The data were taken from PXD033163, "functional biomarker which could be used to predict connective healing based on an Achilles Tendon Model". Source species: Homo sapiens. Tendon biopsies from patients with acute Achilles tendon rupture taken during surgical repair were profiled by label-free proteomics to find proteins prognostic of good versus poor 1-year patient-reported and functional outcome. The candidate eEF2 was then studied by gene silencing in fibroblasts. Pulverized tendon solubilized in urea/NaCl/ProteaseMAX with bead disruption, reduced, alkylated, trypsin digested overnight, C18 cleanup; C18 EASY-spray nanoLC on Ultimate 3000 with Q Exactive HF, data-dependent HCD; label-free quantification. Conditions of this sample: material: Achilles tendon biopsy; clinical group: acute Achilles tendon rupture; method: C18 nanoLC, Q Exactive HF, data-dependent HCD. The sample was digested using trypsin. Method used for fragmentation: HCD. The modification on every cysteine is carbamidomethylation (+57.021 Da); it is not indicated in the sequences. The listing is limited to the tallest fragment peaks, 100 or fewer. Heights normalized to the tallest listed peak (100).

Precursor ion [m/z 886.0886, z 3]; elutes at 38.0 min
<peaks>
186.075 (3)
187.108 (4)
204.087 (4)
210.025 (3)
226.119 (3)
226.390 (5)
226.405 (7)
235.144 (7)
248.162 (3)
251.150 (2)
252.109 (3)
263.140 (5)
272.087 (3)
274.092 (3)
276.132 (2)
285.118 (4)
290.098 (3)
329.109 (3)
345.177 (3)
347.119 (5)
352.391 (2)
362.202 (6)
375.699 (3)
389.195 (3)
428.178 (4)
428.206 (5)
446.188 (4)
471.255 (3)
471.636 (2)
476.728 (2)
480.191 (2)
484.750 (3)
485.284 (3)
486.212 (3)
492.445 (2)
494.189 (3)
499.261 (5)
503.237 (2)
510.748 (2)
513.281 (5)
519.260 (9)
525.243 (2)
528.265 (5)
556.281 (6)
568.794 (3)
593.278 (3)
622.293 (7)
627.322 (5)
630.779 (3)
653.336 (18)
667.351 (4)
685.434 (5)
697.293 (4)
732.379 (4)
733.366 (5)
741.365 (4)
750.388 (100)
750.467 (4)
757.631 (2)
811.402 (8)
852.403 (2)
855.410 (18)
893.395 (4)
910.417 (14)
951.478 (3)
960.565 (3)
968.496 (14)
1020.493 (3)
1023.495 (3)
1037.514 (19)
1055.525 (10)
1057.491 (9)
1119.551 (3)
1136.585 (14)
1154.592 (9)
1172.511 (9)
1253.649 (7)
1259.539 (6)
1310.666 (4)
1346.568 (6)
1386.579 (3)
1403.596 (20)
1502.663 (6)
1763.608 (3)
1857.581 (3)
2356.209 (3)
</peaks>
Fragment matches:
  248.162 y_2+
  362.202 y_3+
  499.261 y_4+
  556.281 y_5+
  653.336 y_6+
  750.388 y_7+
  375.699 y_7++
  910.417 y_8+
  1057.491 y_9+
  1172.511 y_10+
  1259.539 y_11+
  1346.568 y_12+
  1403.596 y_13+
  1502.663 y_14+
  263.140 b_2+
  513.281 b_4+
  627.322 b_5+
  741.365 b_6+
  855.410 b_7+
  428.206 b_7++
  968.496 b_8+
  484.750 b_8++
  1055.525 b_9+
  528.265 b_9++
  1154.592 b_10+
  1253.649 b_11+
  345.177 y_3-NH3+
  732.379 y_7-H2O+
  733.366 y_7-NH3+
  893.395 y_8-NH3+
  1386.579 y_13-NH3+
  1037.514 b_9-H2O+
  519.260 b_9-H2O++
  1136.585 b_10-H2O+
  568.794 b_10-H2O++
  235.144 a_2+
  485.284 a_4+
  187.108 internal SV
  251.150 internal LH
  252.109 internal HN
  272.087 internal SSD-H2O
  290.098 internal SSD
  347.119 internal GSSD
  389.195 internal PPGH
  480.191 internal HNNN
  503.237 internal PPGHN
Best candidate: VYLHNNNISVVGSSDFCPPGHNTK
How sure: 0.99
Mods: only the fixed ones
Precursor mass error: -2.3 ppm
Explained intensity: 75%
Bond coverage: 20 of 23
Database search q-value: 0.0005
Source protein: Decorin (DCN, P07585)
Residues: 297-320
Species: Homo sapiens
Cleavage: one end was not made by the enzyme